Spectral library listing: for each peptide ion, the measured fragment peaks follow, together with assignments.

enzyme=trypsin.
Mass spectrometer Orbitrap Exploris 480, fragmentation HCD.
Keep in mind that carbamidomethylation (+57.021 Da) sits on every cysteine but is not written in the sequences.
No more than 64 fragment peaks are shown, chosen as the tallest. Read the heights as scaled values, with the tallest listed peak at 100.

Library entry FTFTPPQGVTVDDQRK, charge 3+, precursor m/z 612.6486
200.148 3
221.129 29 a2
225.669 6
231.113 9 b2-H2O
240.135 3 int GVT-H2O
249.124 16 b2
256.166 5
258.145 4 int GVT
272.172 6
273.193 8
285.156 13 int QGV
299.172 7
303.178 3
329.194 23
338.183 3
353.219 2
356.230 3
370.245 2
378.182 6 b3-H2O
384.225 10
398.241 7
431.273 17 y3
442.278 15
447.238 8
452.288 3
469.314 4
475.283 4
479.262 3 int PPQGV
495.281 2
497.309 6
504.286 4
509.271 2 y9++
541.346 13
546.300 5 y4
562.333 3
580.310 2 int PPQGVT
606.305 10
621.826 18 y11++
661.326 4 y5
661.844 3 y12-NH3++
669.405 9
670.352 100 y12++
680.337 4
709.400 2
720.876 9 y13++
726.426 93
747.436 4
760.395 4 y6
794.408 5 y14++
818.473 4
839.510 58
861.443 11 y7
909.432 9
937.474 5
951.491 4
967.569 7
1007.564 10
1017.534 8 y9
1024.590 95
1050.559 5
1109.559 2
1123.659 3
1242.644 8 y11
1339.697 3 y12
Reliability: firm

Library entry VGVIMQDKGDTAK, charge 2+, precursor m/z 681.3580
211.144 8
217.137 3
218.150 3 y2
225.663 3
225.671 29
235.108 3
244.129 3
246.181 3
256.166 24 b3
270.181 4 int GVI
290.146 6
305.092 3
310.177 2 y6++
312.049 5
319.198 6 y3
330.060 4
341.255 9 a4
369.250 5 b4
374.190 2
402.218 4
419.243 2
424.292 2
431.716 2 y8++
489.216 2
491.247 6 y5
497.238 9 y9++
500.292 3 b5
506.280 2
507.229 6
524.254 3
549.287 10
553.780 19 y10++
565.310 21
566.313 100
603.312 10 y11++
619.342 9 y6
621.307 6
631.824 13 y12++
663.330 12
664.313 57
731.404 2
734.369 13 y7
743.376 2 b7
756.402 3
778.920 2
788.359 3
815.432 3
839.925 3
840.425 4
844.419 2 y8-H2O
845.396 7 y8-NH3
862.426 19 y8
870.467 4
871.470 5 b8
888.443 2
924.473 3
942.489 3
976.454 2
993.467 40 y9
1043.518 3 b10
1044.521 3 b10 isotope
1088.542 2 y10-H2O
1106.552 13 y10
1162.536 2
Reliability: firm